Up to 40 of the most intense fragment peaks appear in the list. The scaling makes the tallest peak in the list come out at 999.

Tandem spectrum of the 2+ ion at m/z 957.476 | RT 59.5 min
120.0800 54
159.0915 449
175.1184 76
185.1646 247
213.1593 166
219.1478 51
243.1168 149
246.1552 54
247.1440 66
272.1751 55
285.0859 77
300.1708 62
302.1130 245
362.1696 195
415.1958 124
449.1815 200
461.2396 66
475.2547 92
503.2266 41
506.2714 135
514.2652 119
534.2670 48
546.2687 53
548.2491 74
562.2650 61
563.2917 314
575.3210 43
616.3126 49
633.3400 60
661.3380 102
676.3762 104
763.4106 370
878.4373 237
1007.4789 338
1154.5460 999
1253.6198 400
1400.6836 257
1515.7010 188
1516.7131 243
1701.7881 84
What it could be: {"VLWDFVFEDSLGPYAR": "99%"}
Elemental formula: C92H128N20O25
Monoisotopic mass: 1912.9359 Da
Intensity explained: 92%
Bond coverage: 13 of 15
Neutral mass: 1912.937 Da
Ion assignments:
m/z 1154.5460: y10
m/z 159.0915: immonium W
m/z 1253.6198: y11
m/z 763.4106: y7
m/z 1007.4789: y9
m/z 563.2917: y5
m/z 1400.6836: y12
m/z 185.1646: a2
m/z 302.1130: int. WD
m/z 1516.7131: y13 M+1
m/z 878.4373: y8
m/z 449.1815: int. WDF
m/z 362.1696: int. DFV
m/z 1515.7010: y13
m/z 213.1593: b2
m/z 506.2714: y4
m/z 415.1958: int. LWD
m/z 514.2652: b4
m/z 676.3762: y6
m/z 661.3380: b5
m/z 1701.7881: y14
m/z 175.1184: y1
m/z 548.2491: int. WDFV
m/z 247.1440: int. FV
m/z 300.1708: int. LW
m/z 562.2650: int. LWDF
m/z 633.3400: a5
m/z 272.1751: int. LW-CO
m/z 120.0800: immonium F
m/z 246.1552: y2
m/z 546.2687: y5-NH3
m/z 219.1478: int. FV-CO

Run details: Experimental condition: run type: standard. Fragmented by HCD. Sample: chemically synthesised peptides.